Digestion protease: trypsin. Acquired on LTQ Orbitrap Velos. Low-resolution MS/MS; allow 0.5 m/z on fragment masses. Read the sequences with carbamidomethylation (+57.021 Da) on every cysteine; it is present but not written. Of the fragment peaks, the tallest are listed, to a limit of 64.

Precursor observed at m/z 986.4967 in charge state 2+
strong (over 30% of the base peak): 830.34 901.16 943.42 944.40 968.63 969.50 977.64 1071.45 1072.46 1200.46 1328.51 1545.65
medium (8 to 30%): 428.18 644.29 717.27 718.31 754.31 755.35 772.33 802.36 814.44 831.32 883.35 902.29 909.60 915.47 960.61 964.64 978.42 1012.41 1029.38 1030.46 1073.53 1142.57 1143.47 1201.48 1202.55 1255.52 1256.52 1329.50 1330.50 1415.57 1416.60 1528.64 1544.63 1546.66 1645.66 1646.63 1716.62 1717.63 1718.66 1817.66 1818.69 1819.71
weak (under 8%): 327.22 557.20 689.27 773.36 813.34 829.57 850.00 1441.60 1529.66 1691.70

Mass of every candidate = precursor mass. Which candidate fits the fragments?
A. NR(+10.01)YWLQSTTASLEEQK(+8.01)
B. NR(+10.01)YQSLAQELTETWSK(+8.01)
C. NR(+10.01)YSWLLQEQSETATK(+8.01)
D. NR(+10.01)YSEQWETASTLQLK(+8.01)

C, namely NR(+10.01)YSWLLQEQSETATK(+8.01).

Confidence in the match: confident, 99%
Labelled peaks: parent-H2O^2+ = 977.64; b7 = 943.42; b8 = 1071.45; b6 = 830.34; b9 = 1200.46; y8 = 901.16; b8 isotope = 1072.46; b7 isotope = 944.40; b10 = 1328.51; b12 isotope = 1545.65; y10 = 1142.57; b12 = 1544.63; b9 isotope = 1201.48; y7 = 772.33; b14 isotope = 1717.63; b6 isotope = 831.32; b14 = 1716.62; b10 isotope = 1329.50; y9 = 1029.38; b5 = 717.27; y6 = 644.29; y4 = 428.18; y8 isotope = 902.29; y9-NH3 = 1012.41; y10 isotope = 1143.47; y7-NH3 = 755.35; y11 = 1255.52; a6 = 802.36; b13 = 1645.66; y11 isotope = 1256.52; a7 = 915.47; b13 isotope = 1646.63; y13 = 1528.64; y9 isotope = 1030.46; b15 isotope = 1818.69; b15^2+ = 909.60; b11 = 1415.57; b11 isotope = 1416.60; y8-H2O = 883.35; b5 isotope = 718.31; b15 = 1817.66; y7-H2O = 754.31; a5 = 689.27; y3 = 327.22; y7 isotope = 773.36; y5 = 557.20; b14-H2O^2+ = 850.00; b6-NH3 = 813.34; y13 isotope = 1529.66; y12 = 1441.60; y14 = 1691.70